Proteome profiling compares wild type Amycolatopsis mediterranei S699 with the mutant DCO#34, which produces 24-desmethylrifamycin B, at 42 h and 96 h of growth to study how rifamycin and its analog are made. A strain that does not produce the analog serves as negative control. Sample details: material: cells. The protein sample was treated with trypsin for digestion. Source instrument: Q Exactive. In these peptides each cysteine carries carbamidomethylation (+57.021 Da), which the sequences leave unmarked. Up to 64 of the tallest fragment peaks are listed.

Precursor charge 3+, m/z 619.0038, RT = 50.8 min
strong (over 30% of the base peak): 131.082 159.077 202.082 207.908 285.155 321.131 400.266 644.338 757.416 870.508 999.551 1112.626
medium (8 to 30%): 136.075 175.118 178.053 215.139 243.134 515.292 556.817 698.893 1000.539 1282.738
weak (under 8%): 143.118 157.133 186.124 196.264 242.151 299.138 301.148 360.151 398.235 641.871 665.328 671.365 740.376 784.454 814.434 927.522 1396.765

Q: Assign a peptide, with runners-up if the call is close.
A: SASNVNGIIELLEDPKR [0.99]

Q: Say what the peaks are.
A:
131.08 → a2
159.08 → b2
175.12 → y1
202.08 → int. SN
215.14 → int. IE-CO
243.13 → int. IE
285.16 → int. NGI
301.15 → int. SNV
360.15 → b4
400.27 → y3
515.29 → y4
556.82 → y9++
641.87 → y11++
644.34 → y5
698.89 → y12++
757.42 → y6
870.51 → y7
999.55 → y8
1112.63 → y9
1282.74 → y11
1396.77 → y12

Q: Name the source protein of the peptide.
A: Tryptophan--tRNA ligase (trpS, A0A9R0NRK9), residues 209 to 225.

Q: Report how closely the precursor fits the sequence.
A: The error is +2.6 ppm relative to the theoretical m/z of 619.0022.

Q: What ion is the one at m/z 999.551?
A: That peak, m/z 999.551, is y8: the last 8 residues (ELLEDPKR), charge 1+.

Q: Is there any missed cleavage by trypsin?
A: n = 1; after K16.